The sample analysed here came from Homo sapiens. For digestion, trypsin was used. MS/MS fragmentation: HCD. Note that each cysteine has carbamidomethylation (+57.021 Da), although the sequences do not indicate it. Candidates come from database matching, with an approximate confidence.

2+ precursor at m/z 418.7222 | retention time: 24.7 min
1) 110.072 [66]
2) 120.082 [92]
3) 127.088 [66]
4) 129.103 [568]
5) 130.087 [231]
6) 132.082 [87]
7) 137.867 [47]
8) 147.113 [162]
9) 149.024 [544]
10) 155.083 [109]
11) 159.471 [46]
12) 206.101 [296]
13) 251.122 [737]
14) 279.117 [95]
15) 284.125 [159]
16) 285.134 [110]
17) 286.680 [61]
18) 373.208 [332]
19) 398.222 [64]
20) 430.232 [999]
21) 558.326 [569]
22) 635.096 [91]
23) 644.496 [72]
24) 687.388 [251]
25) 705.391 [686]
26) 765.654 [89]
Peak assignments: 147.113 y(1); 373.208 y(3); 430.232 y(4); 558.326 y(5); 705.391 y(6); 279.117 b(2); 129.103 y(1)-H2O; 130.087 y(1)-NH3; 687.388 y(6)-H2O; 251.122 a(2); 127.088 int GP-CO; 155.083 int GP; 284.125 int GPE; 120.082 immonium F
Match: MFKGPEK 0.99
Modified residues: none
Theoretical neutral mass: 835.4262 Da
Error: +4.3 ppm
Explained intensity: 76%
Bond coverage: 5 of 6
Organism: Homo sapiens